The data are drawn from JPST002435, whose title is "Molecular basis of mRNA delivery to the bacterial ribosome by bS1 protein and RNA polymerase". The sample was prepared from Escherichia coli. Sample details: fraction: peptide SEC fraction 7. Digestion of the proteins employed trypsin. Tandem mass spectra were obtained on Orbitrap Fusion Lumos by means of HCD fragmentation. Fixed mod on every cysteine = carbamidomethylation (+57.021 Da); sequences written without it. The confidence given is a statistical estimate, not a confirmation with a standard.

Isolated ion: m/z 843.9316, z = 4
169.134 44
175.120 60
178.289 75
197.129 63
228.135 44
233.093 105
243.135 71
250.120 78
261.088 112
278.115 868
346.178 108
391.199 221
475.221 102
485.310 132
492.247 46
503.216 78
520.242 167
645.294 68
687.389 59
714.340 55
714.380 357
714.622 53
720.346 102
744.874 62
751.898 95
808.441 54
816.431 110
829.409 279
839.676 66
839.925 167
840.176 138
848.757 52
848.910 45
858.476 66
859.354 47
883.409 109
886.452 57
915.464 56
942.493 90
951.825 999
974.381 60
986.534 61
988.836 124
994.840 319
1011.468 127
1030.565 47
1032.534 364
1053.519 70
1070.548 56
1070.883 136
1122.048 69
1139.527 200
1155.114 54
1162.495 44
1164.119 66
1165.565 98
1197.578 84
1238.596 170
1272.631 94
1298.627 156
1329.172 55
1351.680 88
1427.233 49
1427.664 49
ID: YNIEPVITLSHFEMPLHLVQQYGSWTNR, almost certain, 99%
Mods: none
Molecular formula: C155H230N40O43S
Monoisotopic mass: 3371.6761 Da
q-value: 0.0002
Source protein: 6-phospho-beta-glucosidase BglA (bglA, Q46829)
Taxon: Escherichia coli
Observed mass: 3371.697 Da
Interpreted peaks: {"y1": 175.120, "y6": 720.346, "y7": 883.409, "y8": 1011.468, "y9": 1139.527, "y10": 1238.596, "y11": 1351.680, "y12++": 744.874, "y15++": 915.464, "y17++": 1053.519, "y18++": 1122.048, "y19++": 1165.565, "y21++": 1272.631, "y21+++": 848.757, "y22++": 1329.172, "y24++": 1427.233, "y24+++": 951.825, "y25+++": 994.840, "y26+++": 1032.534, "y27+++": 1070.548, "b2": 278.115, "b3": 391.199, "b4": 520.242, "b15++": 886.452, "b2-NH3": 261.088, "b4-NH3": 503.216, "b14-NH3++": 829.409, "a2": 250.120, "a4": 492.247, "prec-NH3++++": 839.676, "int(PV-CO)": 169.134, "int(PV)": 197.129, "int(NI)": 228.135, "int(IE)": 243.135, "prec-NH3++++ M+1": 839.925, "prec-NH3++++ M+2": 840.176, "y27+++ M+1": 1070.883}
Likely interfering peptide: LDMVGEPCPYPAVATLEAMPQLK (3+, m/z 844.09): y4 485.310, b6 645.294, y6 687.389, y7 816.431, y9 1030.565, b10 1162.495